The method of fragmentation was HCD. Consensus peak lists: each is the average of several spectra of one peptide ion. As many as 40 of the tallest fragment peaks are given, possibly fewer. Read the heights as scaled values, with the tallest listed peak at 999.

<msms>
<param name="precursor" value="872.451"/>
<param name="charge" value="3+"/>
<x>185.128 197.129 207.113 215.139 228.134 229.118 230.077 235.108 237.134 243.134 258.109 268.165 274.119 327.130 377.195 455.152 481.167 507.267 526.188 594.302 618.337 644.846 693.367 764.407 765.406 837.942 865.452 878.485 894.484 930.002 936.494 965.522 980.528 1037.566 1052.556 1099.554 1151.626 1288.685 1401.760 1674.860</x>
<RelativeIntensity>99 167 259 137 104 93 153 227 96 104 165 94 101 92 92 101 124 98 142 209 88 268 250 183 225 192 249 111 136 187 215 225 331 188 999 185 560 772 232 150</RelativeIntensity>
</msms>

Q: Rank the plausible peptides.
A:
- AADNGNLTAISWIHVSSLFLQAMR (0.99)

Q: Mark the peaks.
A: 1052.556 (y9) | 1288.685 (y11) | 1151.626 (y10) | 980.528 (y17²⁺) | 644.846 (y11²⁺) | 1401.760 (y12) | 965.522 (y8) | 765.406 (y6) | 837.942 (y14²⁺) | 930.002 (y16²⁺) | 197.129 (int LT-H2O) | 258.109 (b3) | 230.077 (int DN) | 1674.860 (y14) | 526.188 (b6-NH3) | 215.139 (int LT) | 894.484 (y15²⁺) | 878.485 (y7) | 228.134 (int NL) | 274.119 (int SW) | 185.128 (int AI) | 237.134 (int HV) | 377.195 (y3) | 618.337 (y5)

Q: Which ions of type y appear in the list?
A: y3, y5, y6, y7, y8, y9, y10, y11, y12, y14, y15, y16 and y17.

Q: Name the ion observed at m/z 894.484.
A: Ion: y15²⁺. m/z: 894.484. Corresponds to the last 15 residues (ISWIHVSSLFLQAMR), charge 2+.